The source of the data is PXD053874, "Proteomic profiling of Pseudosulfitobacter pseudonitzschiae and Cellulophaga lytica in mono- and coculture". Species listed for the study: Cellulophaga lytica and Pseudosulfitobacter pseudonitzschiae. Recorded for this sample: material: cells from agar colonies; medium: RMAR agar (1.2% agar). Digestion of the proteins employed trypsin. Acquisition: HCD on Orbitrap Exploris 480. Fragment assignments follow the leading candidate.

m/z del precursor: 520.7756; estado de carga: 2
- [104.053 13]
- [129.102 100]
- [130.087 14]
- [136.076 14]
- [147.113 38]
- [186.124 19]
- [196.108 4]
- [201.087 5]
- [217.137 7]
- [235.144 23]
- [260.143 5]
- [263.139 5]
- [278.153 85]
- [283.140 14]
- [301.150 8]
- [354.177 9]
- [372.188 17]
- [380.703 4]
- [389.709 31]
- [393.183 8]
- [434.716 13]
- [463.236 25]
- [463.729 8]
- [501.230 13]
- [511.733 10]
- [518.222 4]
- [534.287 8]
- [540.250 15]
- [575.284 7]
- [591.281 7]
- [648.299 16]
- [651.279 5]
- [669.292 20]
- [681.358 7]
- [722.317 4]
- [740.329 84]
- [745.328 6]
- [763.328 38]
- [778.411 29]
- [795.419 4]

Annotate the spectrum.
147.113 y1+, 534.287 y5+, 681.358 y6+, 778.411 y7+, 389.709 y7++, 263.139 b2+, 129.102 y1-H2O+, 130.087 y1-NH3+, 186.124 y2-H2O+, 301.150 y3-H2O+, 380.703 y7-H2O++, 235.144 a2+, 575.284 internal PFSKD, 136.076 imm(Y)

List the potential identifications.
YVPFSKDGK
Estimated confidence: 0.99
Further peaks fit a co-eluting peptide: DGKAEFDMK, charge 2, m/z 520.74; its peaks: 278.153 y2+, 372.188 b4+, 393.183 y3+, 501.230 b5+, 540.250 y4+, 648.299 b6+, 669.292 y5+, 740.329 y6+, 763.328 b7+